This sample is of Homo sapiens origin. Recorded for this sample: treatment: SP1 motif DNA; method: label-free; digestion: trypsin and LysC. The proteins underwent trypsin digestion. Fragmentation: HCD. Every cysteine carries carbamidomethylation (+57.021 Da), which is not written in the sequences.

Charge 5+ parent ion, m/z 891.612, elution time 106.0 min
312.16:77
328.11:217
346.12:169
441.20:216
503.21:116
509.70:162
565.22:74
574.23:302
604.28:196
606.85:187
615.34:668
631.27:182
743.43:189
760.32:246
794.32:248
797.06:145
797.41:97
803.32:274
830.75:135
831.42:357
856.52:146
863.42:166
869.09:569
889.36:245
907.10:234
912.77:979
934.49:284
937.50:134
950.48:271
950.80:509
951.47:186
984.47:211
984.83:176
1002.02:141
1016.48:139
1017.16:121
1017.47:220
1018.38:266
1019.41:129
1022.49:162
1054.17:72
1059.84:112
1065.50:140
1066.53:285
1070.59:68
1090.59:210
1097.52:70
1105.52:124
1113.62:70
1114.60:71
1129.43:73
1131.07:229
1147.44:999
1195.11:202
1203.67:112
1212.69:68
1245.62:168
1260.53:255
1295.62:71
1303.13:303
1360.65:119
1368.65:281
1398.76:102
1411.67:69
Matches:
* DSGKDQEEEEIEDTLMDTEEQEEFKAADVEQLKPEEIK (confident, 99%)
Modified residues: none
Chemical formula: C186H293N45O79S
Matched intensity: 60%
Bond coverage: 21 of 37
From protein: Midasin (MDN1, Q9NU22)
Location: 5176-5213
Peak labels:
| m/z | ion |
|---|---|
| 615.34 | y5 |
| 743.43 | y6 |
| 856.52 | y7 |
| 1113.62 | y9 |
| 1212.69 | y10 |
| 606.85 | y10^2+ |
| 1398.76 | y12 |
| 937.50 | y16^2+ |
| 1002.02 | y17^2+ |
| 1195.11 | y20^2+ |
| 797.06 | y20^3+ |
| 1245.62 | y21^2+ |
| 830.75 | y21^3+ |
| 1303.13 | y22^2+ |
| 869.09 | y22^3+ |
| 1368.65 | y23^2+ |
| 912.77 | y23^3+ |
| 1022.49 | y26^3+ |
| 1065.50 | y27^3+ |
| 503.21 | b5 |
| 631.27 | b6 |
| 760.32 | b7 |
| 889.36 | b8 |
| 509.70 | b9^2+ |
| 1147.44 | b10 |
| 574.23 | b10^2+ |
| 1260.53 | b11 |
| 803.32 | b14^2+ |
| 1129.43 | b10-H2O |
| 565.22 | b10-H2O^2+ |
| 794.32 | b14-H2O^2+ |
| 328.11 | int EDT-H2O |
| 346.12 | int EDT |